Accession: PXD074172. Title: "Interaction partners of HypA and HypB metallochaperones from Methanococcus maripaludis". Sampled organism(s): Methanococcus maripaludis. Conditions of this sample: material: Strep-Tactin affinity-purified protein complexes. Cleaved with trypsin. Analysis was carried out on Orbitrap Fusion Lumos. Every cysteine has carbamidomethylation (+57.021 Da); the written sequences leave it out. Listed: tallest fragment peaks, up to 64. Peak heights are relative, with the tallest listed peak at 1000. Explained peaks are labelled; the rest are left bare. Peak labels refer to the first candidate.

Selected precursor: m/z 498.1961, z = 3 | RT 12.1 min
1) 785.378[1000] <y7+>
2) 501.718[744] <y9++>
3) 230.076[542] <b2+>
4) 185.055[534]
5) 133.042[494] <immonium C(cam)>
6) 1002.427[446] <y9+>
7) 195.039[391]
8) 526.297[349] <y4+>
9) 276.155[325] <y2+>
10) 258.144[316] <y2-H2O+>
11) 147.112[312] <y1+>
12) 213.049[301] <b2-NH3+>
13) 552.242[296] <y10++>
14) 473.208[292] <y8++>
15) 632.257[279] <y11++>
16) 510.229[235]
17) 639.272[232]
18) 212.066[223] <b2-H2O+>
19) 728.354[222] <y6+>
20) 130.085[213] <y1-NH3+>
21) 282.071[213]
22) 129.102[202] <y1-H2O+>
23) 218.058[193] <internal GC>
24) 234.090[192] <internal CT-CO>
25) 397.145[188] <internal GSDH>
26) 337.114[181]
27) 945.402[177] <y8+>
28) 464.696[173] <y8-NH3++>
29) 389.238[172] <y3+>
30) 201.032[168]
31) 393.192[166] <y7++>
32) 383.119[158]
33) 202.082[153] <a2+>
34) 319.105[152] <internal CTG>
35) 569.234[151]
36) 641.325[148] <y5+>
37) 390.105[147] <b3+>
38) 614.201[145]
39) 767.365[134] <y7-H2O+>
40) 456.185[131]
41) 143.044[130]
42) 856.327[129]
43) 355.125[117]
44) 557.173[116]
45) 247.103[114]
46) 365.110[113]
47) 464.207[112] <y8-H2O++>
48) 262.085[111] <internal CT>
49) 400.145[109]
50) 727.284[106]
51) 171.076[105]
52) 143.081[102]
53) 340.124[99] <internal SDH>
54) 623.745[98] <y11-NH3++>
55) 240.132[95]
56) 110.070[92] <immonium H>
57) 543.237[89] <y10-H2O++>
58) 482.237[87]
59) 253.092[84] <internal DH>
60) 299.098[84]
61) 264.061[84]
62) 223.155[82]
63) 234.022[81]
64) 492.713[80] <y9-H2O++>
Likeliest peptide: DNCTGCGSDHIEK (confidence 0.99)
PTMs: only the fixed ones | Theoretical neutral mass: 1491.5718 Da | Share of listed intensity explained: 69% | Organism: Methanococcus maripaludis | Order not fixed by the main ion series: D1-N2